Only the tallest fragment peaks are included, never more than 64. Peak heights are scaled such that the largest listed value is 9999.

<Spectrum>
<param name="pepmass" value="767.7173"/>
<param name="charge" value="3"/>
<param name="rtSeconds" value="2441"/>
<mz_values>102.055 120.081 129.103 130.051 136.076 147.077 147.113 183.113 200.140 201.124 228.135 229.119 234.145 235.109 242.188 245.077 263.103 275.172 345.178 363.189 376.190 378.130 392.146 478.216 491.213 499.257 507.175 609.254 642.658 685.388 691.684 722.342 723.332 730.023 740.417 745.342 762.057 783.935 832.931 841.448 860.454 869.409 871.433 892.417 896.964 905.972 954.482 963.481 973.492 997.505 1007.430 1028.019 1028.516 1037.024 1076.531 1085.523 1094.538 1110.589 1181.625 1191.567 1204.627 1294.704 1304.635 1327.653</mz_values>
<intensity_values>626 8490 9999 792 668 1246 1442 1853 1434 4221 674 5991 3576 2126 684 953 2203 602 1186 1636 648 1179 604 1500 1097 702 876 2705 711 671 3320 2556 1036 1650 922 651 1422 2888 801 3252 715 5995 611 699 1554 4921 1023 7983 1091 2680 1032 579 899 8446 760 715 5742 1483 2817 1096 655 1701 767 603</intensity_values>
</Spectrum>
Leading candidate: LDFDEDSGKIALKFLMDESK, probability 0.99
Mods: none | Molecular formula: C102H161N23O35S | Precursor mass error: +2.4 ppm | Explained intensity: 88% | From protein: S-layer protein (slp, Q6M088) | Residues: 439-458 | Taxon: Methanococcus maripaludis
Identified fragments: 129.103: y1-H2O, 120.081: immonium F, 1037.024: y18²⁺, 963.481: y17²⁺, 869.409: y7, 229.119: b2, 1094.538: y19²⁺, 905.972: y16²⁺, 201.124: a2, 234.145: y2, 691.684: y18³⁺, 841.448: y15²⁺, 783.935: y14²⁺, 1181.625: y10, 609.254: y5, 997.505: y8, 722.342: y6, 263.103: internal DF, 235.109: internal DF-CO, 1294.704: y11, 730.023: y19³⁺, 363.189: y3, 896.964: y16-H2O²⁺, 478.216: y4, 1110.589: y9, 147.113: y1, 345.178: y3-H2O, 378.130: internal DFD, 491.213: b4, 1191.567: b11, 1007.430: b9, 954.482: y17-H2O²⁺, 245.077: internal DE, 740.417: y13²⁺, 1028.516: y18-H2O²⁺ isotope, 507.175: internal DFDE, 832.931: y15-NH3²⁺, 1304.635: b12, 1085.523: y19-H2O²⁺, 642.658: y17³⁺, 499.257: y8²⁺, 242.188: internal KI, 376.190: b3, 102.055: immonium E, 392.146: internal FDE, 1028.019: y18-H2O²⁺

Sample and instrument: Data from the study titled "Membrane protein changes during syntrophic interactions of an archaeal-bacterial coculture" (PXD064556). The study's record names Nitratidesulfovibrio vulgaris str. Hildenborough and Methanococcus maripaludis S2. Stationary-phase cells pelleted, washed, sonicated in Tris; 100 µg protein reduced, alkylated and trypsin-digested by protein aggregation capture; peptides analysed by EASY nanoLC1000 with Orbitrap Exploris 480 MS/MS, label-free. Sample conditions: treatment: monoculture; material: whole cells; medium: CCMA medium, anaerobic, 37 °C; time: stationary phase. The protease used was trypsin. Instrument: Orbitrap Exploris 480, HCD.